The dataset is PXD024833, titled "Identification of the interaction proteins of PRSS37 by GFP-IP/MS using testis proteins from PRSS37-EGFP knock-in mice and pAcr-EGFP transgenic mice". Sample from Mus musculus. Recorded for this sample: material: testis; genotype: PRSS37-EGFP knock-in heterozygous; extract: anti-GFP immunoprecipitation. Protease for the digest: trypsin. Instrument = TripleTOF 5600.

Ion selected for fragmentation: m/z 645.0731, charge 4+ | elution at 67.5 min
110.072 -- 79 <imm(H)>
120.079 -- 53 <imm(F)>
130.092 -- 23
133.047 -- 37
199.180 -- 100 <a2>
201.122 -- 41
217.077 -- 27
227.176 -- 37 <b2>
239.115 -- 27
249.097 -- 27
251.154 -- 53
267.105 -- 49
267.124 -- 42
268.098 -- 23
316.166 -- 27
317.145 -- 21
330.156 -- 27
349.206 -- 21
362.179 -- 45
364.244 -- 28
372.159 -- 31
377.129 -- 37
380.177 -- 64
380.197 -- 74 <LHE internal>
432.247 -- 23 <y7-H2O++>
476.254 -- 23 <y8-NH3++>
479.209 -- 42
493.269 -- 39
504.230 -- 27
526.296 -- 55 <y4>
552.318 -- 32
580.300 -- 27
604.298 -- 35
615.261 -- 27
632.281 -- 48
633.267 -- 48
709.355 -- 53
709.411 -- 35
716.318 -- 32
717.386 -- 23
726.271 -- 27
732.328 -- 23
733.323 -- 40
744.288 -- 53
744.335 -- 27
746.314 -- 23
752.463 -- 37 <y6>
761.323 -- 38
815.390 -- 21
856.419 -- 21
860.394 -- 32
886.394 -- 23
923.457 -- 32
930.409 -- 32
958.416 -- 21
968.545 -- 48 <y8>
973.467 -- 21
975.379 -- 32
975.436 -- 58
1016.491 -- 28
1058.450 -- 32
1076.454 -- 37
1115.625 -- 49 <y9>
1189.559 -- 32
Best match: LIQTMRDEVDTC[Carbamidomethyl]FSEILHEIK (prob. 90%)
Modified residues: carbamidomethylation on C12
Molecular formula: C111H181N29O37S2
Theoretical neutral mass: 2576.2615 Da
Precursor mass error: +0.7 ppm
Explained intensity: 25%
Bonds covered: 5 of 20
Source protein: Tripartite motif-containing 80 (Trim80, Q3V061)
Protein positions: 288-308
Order not fixed by the main ion series: Q3-C12, S14-E15, H18-K21